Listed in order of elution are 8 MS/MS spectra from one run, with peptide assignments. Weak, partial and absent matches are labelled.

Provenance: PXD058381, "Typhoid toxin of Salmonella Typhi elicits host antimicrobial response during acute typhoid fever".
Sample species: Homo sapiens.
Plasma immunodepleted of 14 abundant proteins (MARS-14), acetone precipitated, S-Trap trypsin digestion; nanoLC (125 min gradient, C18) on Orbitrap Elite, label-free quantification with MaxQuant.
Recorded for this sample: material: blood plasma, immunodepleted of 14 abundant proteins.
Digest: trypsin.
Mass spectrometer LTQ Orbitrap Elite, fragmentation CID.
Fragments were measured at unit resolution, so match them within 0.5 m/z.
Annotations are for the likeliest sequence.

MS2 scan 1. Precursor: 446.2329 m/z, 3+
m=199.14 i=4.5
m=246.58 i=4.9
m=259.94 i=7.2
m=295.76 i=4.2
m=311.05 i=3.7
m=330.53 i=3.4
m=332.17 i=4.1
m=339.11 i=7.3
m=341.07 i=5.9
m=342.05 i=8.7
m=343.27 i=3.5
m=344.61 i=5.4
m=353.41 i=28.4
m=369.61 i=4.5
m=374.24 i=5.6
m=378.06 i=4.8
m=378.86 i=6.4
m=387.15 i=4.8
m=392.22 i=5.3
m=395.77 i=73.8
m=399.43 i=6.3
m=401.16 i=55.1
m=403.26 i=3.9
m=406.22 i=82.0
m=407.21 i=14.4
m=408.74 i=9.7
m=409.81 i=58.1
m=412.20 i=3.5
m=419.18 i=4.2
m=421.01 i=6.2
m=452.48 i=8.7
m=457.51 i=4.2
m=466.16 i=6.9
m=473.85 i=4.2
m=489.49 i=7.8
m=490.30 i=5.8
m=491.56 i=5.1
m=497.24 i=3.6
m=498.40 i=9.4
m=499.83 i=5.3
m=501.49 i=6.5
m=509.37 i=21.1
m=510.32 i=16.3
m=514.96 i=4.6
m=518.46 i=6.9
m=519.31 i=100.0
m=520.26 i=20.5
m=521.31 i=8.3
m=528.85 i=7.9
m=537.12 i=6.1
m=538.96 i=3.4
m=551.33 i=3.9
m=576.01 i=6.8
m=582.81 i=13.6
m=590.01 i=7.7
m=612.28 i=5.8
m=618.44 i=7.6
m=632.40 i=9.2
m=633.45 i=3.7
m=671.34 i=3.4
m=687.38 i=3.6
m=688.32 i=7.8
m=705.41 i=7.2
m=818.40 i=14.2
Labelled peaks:
  406.22 y4+
  519.31 y5+
  632.40 y6+
  374.24 y7++
  509.37 y9++
  618.44 y10++
  353.41 b5++
  818.40 b6+
  409.81 b6++
  401.16 b6-H2O++ or b6-NH3++
  407.21 y4+ 13C
  520.26 y5+ 13C
  633.45 y6+ 13C
ID: TW(+31.99)RNDLISATK, 90%
Elemental formula: C57H93N17O20
Precursor error: -1.1 ppm
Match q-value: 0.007
Residues the ladder does not order: R3-N4, S8-K11

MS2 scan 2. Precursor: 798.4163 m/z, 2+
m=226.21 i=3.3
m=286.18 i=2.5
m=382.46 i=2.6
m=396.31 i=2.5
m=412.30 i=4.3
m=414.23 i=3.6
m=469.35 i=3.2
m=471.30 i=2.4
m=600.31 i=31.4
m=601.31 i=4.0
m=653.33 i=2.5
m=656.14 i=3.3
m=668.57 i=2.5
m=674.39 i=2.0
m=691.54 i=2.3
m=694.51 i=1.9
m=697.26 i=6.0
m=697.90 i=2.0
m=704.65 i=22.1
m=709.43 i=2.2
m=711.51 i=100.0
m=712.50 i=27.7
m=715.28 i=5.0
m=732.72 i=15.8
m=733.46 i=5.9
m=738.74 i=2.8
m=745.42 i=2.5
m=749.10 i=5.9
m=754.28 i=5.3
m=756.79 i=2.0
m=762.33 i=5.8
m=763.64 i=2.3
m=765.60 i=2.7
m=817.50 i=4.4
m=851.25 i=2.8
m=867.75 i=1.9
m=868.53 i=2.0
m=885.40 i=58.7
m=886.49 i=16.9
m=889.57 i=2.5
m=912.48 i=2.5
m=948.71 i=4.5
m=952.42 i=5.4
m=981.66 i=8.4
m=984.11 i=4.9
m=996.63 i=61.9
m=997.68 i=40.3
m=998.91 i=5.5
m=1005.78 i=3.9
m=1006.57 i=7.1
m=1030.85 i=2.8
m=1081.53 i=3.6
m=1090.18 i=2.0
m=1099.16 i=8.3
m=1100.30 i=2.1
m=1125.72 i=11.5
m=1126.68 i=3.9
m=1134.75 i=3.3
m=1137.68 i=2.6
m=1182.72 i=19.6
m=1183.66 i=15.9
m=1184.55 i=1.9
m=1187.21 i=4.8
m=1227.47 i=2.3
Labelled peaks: no ion series assigned
ID: no reliable match

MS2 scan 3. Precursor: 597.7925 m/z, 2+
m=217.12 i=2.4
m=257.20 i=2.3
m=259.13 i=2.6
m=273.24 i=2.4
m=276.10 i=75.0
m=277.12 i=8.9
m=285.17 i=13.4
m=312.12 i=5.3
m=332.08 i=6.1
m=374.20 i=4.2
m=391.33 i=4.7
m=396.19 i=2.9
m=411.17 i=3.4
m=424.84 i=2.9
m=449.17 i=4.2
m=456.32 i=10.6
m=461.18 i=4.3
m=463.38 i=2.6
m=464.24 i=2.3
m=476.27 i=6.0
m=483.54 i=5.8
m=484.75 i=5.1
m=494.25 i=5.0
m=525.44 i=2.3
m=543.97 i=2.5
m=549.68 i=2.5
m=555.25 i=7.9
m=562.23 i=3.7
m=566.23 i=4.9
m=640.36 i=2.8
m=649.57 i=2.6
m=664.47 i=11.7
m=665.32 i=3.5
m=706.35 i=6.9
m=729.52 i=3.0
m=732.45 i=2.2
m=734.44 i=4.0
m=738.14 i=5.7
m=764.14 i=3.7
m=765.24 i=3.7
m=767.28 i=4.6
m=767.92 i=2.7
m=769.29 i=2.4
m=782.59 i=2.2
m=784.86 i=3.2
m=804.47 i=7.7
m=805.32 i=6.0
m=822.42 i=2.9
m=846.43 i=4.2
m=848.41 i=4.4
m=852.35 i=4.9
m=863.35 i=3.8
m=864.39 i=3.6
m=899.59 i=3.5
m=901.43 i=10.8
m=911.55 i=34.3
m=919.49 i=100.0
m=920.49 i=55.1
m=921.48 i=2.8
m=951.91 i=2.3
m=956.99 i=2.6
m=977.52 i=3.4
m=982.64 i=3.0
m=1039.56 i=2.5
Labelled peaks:
  276.10 y2+
  391.33 y3+
  734.44 y6+
  461.18 b3+
  562.23 b4+
  804.47 b6+
  919.49 b7+
  374.20 y3-NH3+
  846.43 y7-NH3+
  901.43 b7-H2O+
  920.49 b7+ 13C
ID: (+27.99)-FRETLEDTR, 80% or other, 20%

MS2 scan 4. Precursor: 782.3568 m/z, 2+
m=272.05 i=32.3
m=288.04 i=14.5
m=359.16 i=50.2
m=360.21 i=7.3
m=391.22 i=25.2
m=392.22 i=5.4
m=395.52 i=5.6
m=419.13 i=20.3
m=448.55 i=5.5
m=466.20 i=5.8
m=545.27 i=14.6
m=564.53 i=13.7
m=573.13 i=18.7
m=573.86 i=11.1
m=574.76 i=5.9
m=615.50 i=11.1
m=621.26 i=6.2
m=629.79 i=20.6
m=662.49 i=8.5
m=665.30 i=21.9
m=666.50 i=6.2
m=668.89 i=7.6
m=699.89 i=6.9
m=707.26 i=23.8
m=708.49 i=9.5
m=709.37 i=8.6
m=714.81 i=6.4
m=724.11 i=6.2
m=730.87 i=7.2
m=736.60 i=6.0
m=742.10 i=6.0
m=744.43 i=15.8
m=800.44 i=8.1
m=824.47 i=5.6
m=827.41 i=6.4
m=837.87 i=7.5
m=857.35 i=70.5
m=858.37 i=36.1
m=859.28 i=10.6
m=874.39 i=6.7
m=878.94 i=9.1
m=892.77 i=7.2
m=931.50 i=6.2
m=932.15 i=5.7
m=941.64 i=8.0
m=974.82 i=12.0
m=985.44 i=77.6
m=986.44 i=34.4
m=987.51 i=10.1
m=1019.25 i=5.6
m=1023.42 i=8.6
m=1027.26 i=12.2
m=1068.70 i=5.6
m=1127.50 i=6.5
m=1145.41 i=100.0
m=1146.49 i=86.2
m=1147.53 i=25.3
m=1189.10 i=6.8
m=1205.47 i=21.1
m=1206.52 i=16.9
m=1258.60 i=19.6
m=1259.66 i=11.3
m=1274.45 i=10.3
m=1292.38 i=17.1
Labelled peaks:
  272.05 y2+
  359.16 y3+
  545.27 y4+
  800.44 y7+
  857.35 y8+
  985.44 y9+
  1145.41 y10+
  573.13 y10++
  1258.60 y11+
  629.79 y11++
  665.30 y12++
  419.13 b4+
  707.26 b6+
  1019.25 b10+
  1205.47 b11+
  1292.38 b12+
  1127.50 y10-H2O+
  699.89 y13-H2O++
  288.04 b3-H2O+
  1274.45 b12-H2O+
  391.22 a4+
  360.21 y3+ 13C
  858.37 y8+ 13C
  986.44 y9+ 13C
  1146.49 y10+ 13C
  1206.52 b11+ 13C
  1259.66 y11+ 13C
ID: FSAIC(+57.02)QGDGT(-18.01)WSPR, 45% or FSAIC(+57.02)QGD(-18.01)GTWSPR, 40%

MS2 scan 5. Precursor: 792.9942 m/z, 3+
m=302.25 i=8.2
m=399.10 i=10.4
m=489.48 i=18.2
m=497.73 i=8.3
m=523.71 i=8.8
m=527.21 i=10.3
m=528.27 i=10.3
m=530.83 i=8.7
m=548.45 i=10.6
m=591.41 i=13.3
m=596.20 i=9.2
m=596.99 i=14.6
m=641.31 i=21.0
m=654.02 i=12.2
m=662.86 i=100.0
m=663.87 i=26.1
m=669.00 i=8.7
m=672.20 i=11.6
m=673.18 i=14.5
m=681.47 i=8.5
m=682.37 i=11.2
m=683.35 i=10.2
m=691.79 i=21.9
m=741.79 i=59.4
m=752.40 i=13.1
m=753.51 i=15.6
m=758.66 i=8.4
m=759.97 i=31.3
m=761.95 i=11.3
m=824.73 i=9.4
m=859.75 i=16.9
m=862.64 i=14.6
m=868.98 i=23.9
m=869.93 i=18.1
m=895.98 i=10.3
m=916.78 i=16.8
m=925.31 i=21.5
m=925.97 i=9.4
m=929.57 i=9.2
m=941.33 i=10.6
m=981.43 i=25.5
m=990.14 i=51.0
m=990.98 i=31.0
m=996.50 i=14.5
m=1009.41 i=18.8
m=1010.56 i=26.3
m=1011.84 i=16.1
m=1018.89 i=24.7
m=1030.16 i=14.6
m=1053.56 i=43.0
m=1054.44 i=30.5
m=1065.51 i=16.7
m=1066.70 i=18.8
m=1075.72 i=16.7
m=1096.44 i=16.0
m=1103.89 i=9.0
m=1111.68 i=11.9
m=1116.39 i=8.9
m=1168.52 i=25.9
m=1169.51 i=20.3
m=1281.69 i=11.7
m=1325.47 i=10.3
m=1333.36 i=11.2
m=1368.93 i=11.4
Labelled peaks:
  399.10 y3+
  996.50 y8+
  1053.56 y9+
  527.21 y9++
  1168.52 y10+
  1281.69 y11+
  1009.41 b9+
  1096.44 b10+
  662.86 b12++
  868.98 b16++
  925.31 b17++
  990.14 b18++
  1065.51 b19++
  1116.39 b20++
  752.40 y6-H2O+
  302.25 b3-H2O+
  654.02 b12-H2O++
  682.37 b13-H2O++
  641.31 y5+ or y11++
  1054.44 y9+ 13C
  1169.51 y10+ 13C
ID: ATFGC(+57.02)HDGYSLDGPEEIEC(+47.98)TK, 90%
Elemental formula: C98H145N25O40S2
Precursor error: +3.6 ppm
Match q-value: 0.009
Residues the ladder does not order: A1-Y9, P14-E16

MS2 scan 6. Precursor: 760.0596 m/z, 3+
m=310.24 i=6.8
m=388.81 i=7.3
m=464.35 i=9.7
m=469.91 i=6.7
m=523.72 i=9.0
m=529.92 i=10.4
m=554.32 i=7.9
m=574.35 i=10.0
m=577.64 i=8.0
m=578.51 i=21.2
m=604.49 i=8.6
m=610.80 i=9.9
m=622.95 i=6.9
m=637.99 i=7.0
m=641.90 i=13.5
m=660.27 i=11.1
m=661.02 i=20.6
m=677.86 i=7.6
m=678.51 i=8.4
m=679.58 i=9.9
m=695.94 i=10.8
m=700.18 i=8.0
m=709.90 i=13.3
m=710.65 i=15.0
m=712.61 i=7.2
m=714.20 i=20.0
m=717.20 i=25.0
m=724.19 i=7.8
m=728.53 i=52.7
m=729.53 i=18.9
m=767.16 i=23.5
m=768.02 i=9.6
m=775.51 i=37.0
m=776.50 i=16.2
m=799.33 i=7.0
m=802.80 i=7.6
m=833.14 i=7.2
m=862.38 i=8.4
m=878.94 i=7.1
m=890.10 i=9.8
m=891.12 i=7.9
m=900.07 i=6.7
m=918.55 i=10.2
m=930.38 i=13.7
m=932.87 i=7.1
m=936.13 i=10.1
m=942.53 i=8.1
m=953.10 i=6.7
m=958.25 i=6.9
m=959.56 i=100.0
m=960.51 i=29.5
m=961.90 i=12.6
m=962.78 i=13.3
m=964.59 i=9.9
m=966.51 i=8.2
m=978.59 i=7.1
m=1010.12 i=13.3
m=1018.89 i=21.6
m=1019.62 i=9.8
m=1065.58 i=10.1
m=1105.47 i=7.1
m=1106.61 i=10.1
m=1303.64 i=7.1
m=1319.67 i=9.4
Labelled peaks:
  464.35 y4+
  678.51 y6+
  775.51 y7+
  862.38 y8+
  959.56 y9+
  1106.61 y10+
  610.80 y11++
  918.55 y15++
  961.90 y16++
  641.90 y16+++
  1018.89 y17++
  679.58 y17+++
  717.20 y18+++
  728.53 b6+
  930.38 b7+
  529.92 b8++
  1319.67 b10+
  767.16 y13-H2O++
  953.10 y16-H2O++
  660.27 b10++ or y6-H2O+
  729.53 b6+ 13C
  776.50 y7+ 13C
  960.51 y9+ 13C
ID: ELISERW(+15.99)KNFPSPVDAAFR, 70% or other, 30%

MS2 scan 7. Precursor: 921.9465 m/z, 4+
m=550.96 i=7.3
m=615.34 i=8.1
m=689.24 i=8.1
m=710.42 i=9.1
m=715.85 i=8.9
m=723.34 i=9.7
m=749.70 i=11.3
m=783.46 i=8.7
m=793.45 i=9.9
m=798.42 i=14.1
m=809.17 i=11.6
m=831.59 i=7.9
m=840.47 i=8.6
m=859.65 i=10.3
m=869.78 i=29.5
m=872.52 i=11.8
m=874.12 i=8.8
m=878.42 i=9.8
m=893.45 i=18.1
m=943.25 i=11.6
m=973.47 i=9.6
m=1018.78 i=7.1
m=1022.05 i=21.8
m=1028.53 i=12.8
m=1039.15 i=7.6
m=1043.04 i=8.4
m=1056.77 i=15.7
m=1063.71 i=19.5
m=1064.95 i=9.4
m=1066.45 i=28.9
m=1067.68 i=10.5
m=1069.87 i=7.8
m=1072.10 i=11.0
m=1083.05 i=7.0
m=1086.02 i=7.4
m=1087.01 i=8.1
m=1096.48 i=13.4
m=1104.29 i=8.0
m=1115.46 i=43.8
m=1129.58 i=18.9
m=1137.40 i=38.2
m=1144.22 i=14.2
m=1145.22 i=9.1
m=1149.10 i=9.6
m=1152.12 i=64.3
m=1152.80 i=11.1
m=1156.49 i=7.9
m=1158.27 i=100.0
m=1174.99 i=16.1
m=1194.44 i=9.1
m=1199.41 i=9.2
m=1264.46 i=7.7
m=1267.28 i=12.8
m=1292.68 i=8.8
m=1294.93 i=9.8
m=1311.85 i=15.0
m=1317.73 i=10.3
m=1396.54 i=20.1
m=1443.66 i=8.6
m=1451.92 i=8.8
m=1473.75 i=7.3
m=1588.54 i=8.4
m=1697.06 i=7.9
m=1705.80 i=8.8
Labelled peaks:
  859.65 y9+
  1063.71 y11+
  869.78 y16++
  1199.41 y22++
  973.47 b17++
  1137.40 b30+++
  1104.29 b19++ or b29+++
ID: NVQFNYPHTSVTDVTQNNFHNYFGGSEIVVAGK selected as M+1, 40% or NVQFNYPHTSVTDVTQN(+0.98)NFHNYFGGSEIVVAGK, 15% or NVQFNYPHTSVTDVTQNN(+0.98)FHNYFGGSEIVVAGK, 10% or NVQFNYPHTSVTDVTQNNFHN(+0.98)YFGGSEIVVAGK, 5% or other, 30%

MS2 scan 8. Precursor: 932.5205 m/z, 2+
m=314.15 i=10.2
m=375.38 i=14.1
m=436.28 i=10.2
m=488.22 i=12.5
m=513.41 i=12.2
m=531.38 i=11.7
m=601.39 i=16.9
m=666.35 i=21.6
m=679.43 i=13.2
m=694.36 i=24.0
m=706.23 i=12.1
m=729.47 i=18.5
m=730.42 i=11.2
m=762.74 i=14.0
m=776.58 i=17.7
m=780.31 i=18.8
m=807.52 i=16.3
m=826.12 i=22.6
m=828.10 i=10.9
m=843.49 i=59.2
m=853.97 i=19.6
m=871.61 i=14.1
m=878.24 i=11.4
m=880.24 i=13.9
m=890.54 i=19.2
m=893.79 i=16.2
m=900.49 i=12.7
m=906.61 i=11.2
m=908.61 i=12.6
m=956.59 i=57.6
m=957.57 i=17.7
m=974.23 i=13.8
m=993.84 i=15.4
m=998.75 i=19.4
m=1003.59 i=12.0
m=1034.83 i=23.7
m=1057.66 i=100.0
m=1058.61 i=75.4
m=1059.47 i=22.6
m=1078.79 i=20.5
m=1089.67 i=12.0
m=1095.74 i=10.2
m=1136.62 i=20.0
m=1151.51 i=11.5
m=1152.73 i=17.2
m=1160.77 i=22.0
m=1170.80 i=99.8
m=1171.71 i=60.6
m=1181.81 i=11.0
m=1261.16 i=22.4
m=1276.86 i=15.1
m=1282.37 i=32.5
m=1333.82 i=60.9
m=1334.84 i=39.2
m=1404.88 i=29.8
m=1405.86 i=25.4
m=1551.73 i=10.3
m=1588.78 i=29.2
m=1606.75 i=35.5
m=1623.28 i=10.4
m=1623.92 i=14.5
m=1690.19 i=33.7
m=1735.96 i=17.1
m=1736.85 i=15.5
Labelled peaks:
  375.38 y3+
  488.22 y4+
  601.39 y5+
  729.47 y6+
  843.49 y7+
  956.59 y8+
  1057.66 y9+
  1170.80 y10+
  1333.82 y11+
  1404.88 y12+
  1735.96 y14+
  531.38 b4+
  694.36 b5+
  807.52 b6+
  908.61 b7+
  1152.73 y10-H2O+
  513.41 b4-H2O+
  890.54 b7-H2O+
  1003.59 b8-H2O+
  666.35 a5+
  730.42 y6+ 13C
  957.57 y8+ 13C
  1058.61 y9+ 13C
  1171.71 y10+ 13C
  1334.84 y11+ 13C
  1405.86 y12+ 13C
  1736.85 y14+ 13C
ID: KLW(+31.99)AYLTINQLLAER, 90%
Elemental formula: C86H138N22O24
Precursor error: +0.5 ppm
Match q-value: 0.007
Residues the ladder does not order: L2-W3, A13-R15